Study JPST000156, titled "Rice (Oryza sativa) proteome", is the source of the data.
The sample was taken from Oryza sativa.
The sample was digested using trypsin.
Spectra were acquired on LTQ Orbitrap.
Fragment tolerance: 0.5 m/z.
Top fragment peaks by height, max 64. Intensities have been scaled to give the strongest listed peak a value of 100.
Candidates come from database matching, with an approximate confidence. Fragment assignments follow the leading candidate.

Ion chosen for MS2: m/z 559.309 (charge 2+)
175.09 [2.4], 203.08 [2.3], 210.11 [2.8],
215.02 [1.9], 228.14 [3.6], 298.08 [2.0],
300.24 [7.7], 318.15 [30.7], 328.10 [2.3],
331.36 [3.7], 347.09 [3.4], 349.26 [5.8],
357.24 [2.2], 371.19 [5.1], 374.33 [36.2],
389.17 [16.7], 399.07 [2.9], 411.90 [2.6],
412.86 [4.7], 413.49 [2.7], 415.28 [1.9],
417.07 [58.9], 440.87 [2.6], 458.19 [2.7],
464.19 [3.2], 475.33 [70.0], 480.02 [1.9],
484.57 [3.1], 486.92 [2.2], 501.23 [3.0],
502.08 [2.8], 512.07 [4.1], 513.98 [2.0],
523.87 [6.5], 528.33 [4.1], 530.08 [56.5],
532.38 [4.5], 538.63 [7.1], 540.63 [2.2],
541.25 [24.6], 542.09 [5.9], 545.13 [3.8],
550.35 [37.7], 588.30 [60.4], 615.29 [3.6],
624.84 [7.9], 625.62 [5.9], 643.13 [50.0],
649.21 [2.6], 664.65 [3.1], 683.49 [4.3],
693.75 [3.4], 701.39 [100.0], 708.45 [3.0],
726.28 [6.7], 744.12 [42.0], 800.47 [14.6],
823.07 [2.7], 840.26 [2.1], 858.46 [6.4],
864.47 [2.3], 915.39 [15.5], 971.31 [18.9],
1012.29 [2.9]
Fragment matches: y3 at 374.33, y4 at 475.33, y5 at 588.30, y6 at 701.39, y7 at 800.47, y8 at 915.39, b2 at 203.08, b3 at 318.15, b4 at 417.07, b5 at 530.08, b6 at 643.13, b7 at 744.12, b8 at 858.46, b9 at 971.31, y3-NH3 at 357.24, y6-H2O at 683.49, b4-H2O at 399.07, b7-H2O at 726.28, b8-H2O at 840.26, a2 at 175.09, a4 at 389.17, a6 at 615.29, parent-H2O^2 at 550.35
Rank 1: DSDVLLTNLK 99%
Mods: none | Calculated mass: 1116.6027 Da | Explained intensity: 79% | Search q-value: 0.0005 | Observed mass: 1116.603 Da | Residues whose order the peaks leave open: D1-S2